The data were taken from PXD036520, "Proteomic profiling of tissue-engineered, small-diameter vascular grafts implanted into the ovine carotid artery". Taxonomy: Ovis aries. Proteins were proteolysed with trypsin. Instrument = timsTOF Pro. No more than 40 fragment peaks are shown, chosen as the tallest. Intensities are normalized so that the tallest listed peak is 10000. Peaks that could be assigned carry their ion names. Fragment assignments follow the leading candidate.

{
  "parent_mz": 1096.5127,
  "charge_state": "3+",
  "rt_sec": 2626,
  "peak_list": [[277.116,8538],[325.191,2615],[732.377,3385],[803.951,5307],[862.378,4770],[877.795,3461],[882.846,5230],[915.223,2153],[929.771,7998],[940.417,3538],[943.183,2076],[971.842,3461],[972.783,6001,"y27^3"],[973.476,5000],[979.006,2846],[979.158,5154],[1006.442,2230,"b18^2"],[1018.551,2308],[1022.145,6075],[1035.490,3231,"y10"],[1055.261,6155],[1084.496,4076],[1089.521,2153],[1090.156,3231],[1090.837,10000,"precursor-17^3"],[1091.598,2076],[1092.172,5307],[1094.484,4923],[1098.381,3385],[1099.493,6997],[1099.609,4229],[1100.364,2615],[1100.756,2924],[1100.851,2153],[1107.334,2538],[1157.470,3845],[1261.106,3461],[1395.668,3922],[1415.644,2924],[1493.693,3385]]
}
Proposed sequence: [-17.0265]-QIFEPGLGMEHC[+57.0215]DTLNVSLQMGSNKGASQR (confidence 0.60)
Precursor neutral mass: 3286.516 Da